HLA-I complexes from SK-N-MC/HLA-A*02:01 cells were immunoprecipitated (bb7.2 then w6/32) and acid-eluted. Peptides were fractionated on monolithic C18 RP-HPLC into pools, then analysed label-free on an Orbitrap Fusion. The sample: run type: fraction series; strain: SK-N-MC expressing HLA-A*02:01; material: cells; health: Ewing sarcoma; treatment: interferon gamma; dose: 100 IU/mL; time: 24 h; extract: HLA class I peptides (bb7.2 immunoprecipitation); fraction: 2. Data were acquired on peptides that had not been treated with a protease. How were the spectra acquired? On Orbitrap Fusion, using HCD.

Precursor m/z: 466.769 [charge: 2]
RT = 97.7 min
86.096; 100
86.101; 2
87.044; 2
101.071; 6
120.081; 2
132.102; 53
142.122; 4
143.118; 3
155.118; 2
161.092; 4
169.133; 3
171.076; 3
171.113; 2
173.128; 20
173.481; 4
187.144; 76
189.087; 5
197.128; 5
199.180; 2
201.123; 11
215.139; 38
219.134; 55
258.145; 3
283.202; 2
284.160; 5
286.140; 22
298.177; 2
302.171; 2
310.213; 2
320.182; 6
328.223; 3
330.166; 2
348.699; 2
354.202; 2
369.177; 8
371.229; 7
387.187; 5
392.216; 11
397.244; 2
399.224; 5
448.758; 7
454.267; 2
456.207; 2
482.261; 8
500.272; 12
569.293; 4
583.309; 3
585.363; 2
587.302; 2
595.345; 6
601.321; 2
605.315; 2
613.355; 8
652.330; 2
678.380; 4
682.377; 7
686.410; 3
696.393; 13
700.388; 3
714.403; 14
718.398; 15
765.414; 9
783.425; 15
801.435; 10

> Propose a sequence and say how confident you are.
TILGDITSI (0.99)

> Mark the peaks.
- imm L/I, 86.096
- a2, 187.144
- y2, 219.134
- y1, 132.102
- b2, 215.139
- internal-LGD, 286.140
- y7, 718.398
- b8-H2O, 783.425
- b7, 714.403
- b7-H2O, 696.393
- b5, 500.272
- y2-H2O, 201.123
- b8, 801.435
- b5-H2O, 482.261
- b6, 613.355
- y3, 320.182
- b6-H2O, 595.345
- internal-GDIT, 387.187
- internal-ILGD, 399.224
- internal-TS, 189.087
- b2-H2O, 197.128
- internal-TS-CO, 161.092
- y7-H2O, 700.388
- internal-LG-CO, 143.118
- b3, 328.223
- a7, 686.410
- internal-TS-H2O, 171.076
- b3-H2O, 310.213
- y3-H2O, 302.171
- y6, 605.315
- internal-LG, 171.113
- a6, 585.363
- y6-H2O, 587.302
- internal-DIT, 330.166

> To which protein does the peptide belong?
Fermitin family homolog 2 (FERMT2, Q96AC1), residues 364 to 372.